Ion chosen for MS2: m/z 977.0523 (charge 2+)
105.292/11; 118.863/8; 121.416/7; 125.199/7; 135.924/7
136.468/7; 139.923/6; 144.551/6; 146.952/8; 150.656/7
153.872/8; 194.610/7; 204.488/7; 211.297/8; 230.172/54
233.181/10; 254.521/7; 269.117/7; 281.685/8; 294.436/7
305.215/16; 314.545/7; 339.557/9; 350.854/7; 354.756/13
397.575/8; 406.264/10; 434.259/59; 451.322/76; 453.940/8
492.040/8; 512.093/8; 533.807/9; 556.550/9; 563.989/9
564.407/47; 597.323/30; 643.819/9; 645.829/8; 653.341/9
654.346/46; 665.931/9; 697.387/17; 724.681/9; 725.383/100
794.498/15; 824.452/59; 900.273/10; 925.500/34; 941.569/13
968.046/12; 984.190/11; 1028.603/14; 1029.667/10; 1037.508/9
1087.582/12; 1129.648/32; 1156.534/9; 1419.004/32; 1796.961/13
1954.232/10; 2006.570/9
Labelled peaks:
y1+ +K(+304.21): 451.322
y2+ +L: 564.407
y4+ +TE: 794.498
y5+ +F: 941.569
y6+ +S: 1028.603
y7+ +T: 1129.648
b1+ +(+304.21)-E: 434.259
b2+ +Y: 597.323
b3+ +G: 654.346
b4+ +A: 725.383
b5+ +V: 824.452
b6+ +T: 925.500
a1+: 406.264
a4+: 697.387
p-H2O++: 968.046
tag ion: 305.215
Candidates, best first:
- (+304.21)-EYGAVTSFTELK(+304.21) (99%)
PTMs: a TMTpro tag on the N-terminus and a TMTpro tag on K12
Molecular formula: C77[13C]14H143N15[15N]4O27
Calculated monoisotopic mass: 1952.0752 Da
Explained intensity: 56%
Bonds covered: 10 of 11
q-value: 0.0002
From protein: Transforming growth factor beta receptor type 3 (Tgfbr3, O88393)
Location: 169-180
Neutral mass: 1952.090 Da
Order taken from the database: T9-E10

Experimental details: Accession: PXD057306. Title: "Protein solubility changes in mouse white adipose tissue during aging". The origin of the sample is Mus musculus. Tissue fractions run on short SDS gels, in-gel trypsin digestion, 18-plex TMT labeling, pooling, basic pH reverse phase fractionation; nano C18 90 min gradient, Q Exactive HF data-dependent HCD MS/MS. Sample conditions: run type: fraction series; material: white adipose tissue; fraction: basic pH reverse phase fraction 34. The peptides result from digestion with trypsin. Instrument: Q Exactive HF; fragmentation: HCD.